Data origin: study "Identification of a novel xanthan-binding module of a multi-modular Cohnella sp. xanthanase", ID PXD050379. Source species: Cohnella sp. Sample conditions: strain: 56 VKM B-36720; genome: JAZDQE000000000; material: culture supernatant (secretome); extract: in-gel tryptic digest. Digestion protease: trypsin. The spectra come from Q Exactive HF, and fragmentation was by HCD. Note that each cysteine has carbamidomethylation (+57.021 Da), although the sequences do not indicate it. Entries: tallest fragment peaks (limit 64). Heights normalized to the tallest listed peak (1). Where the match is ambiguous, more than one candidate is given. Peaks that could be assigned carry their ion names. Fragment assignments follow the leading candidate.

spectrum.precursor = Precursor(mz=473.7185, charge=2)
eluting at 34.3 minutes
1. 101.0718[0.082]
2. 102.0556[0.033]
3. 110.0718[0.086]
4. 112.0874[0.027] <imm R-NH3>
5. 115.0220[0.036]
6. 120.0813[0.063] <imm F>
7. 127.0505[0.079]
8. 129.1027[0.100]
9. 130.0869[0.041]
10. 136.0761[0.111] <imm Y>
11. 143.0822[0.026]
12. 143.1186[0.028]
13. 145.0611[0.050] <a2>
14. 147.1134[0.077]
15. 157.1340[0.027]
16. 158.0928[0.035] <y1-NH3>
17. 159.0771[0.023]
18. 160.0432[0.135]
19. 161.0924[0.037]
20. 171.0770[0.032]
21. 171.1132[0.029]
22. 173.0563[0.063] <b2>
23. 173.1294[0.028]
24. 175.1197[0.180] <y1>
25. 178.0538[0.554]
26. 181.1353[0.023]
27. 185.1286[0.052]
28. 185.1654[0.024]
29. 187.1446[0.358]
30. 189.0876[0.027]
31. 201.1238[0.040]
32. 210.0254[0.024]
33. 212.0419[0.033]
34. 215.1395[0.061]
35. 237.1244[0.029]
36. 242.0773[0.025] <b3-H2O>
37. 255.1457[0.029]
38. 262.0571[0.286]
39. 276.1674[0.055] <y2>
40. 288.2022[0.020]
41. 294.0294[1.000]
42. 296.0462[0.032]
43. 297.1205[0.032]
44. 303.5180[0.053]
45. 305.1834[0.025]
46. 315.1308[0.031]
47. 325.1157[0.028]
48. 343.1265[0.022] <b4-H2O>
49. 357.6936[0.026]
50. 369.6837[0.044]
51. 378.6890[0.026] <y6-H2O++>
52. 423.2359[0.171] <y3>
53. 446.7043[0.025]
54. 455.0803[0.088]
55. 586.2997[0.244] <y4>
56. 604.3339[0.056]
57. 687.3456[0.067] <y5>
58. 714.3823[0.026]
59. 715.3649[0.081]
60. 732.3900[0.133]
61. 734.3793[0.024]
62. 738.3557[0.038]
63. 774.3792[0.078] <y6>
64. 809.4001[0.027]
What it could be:
1. GDSTYFTR, probability 99%
Mods: none
Formula: C41H59N11O15
Precursor error: +3.4 ppm
Intensity explained: 22%
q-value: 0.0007
Source protein: Glucose-6-phosphate 1-dehydrogenase (zwf, A0ABT6TML4)
Measured neutral mass: 945.422 Da
Order not fixed by the main ion series: G1-D2